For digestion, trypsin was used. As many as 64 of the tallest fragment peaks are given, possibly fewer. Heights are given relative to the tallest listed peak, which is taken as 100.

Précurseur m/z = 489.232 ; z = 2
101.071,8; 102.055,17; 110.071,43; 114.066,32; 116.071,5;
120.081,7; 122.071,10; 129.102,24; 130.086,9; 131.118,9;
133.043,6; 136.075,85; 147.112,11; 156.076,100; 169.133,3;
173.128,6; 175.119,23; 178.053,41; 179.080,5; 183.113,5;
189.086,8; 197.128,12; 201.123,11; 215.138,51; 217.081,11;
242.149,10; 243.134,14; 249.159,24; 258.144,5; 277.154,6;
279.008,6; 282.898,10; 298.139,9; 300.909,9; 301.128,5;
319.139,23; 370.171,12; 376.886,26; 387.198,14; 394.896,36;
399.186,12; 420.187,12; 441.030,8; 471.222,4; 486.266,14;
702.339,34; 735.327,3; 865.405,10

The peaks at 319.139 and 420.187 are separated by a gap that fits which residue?
Gap of 101.048 observed, consistent with residue mass 101.048 for threonine (T).

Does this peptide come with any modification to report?
No modifications to list.

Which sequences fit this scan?
LEDTVTYH [0.95]

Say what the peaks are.
- y1, 156.076
- Y immonium, 136.075
- a2, 215.138
- H immonium, 110.071
- y2, 319.139
- E immonium, 102.055
- b2, 243.134
- y3, 420.187
- y2-H2O, 301.128
- y6, 735.327

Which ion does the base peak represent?
mz=156.076; ion=y1; description=the last residue (H), charge 1+

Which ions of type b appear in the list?
b2.

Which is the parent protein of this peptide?
Complement C2 (Q7TP05), residues 535 to 542 (other genes whose proteins hold it: 1).